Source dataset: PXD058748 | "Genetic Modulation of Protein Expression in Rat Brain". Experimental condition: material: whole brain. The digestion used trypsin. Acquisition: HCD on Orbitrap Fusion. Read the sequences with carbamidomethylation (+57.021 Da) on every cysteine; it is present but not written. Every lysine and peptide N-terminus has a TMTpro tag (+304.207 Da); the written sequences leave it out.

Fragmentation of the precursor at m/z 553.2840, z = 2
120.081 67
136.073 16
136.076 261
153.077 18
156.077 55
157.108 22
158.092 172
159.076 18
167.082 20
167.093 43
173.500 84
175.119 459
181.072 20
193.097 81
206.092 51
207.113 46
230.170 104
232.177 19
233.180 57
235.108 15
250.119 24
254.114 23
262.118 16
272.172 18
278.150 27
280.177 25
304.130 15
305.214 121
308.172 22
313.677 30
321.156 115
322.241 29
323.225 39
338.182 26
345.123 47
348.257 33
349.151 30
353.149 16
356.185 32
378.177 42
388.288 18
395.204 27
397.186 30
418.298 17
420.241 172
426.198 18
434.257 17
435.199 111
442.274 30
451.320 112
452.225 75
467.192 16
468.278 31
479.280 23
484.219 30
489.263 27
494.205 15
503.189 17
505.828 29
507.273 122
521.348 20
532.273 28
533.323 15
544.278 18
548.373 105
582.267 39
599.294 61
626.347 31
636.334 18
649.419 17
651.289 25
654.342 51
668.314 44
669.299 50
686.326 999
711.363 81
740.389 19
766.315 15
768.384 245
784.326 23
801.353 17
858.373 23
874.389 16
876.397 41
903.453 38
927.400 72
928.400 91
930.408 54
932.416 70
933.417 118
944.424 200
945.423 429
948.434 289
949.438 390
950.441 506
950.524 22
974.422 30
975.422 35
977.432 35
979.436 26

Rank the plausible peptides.
  DSFGGYR 0.99

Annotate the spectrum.
175.119 y1+, 338.182 y2+, 395.204 y3+, 452.225 y4+, 599.294 y5+, 686.326 y6+, 420.241 b1+, 507.273 b2+, 654.342 b3+, 711.363 b4+, 768.384 b5+, 157.108 y1-H2O+, 158.092 y1-NH3+, 321.156 y2-NH3+, 378.177 y3-NH3+, 435.199 y4-NH3+, 582.267 y5-NH3+, 668.314 y6-H2O+, 669.299 y6-NH3+, 489.263 b2-H2O+, 636.334 b3-H2O+, 479.280 a2+, 626.347 a3+, 740.389 a5+, 544.278 parent-H2O++, 207.113 int SF-CO, 235.108 int SF, 262.118 int FGG, 349.151 int SFGG, 120.081 F immonium, 136.076 Y immonium, 305.214 tag ion

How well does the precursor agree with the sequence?
The computed m/z is 553.2835; the error is therefore +0.9 ppm.

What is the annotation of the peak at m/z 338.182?
The identity of the m/z 338.182 peak is y2+: the last 2 residues (YR), charge 1+.

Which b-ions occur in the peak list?
b1, b2, b3, b4 and b5.

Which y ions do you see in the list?
y1, y2, y3, y4, y5 and y6.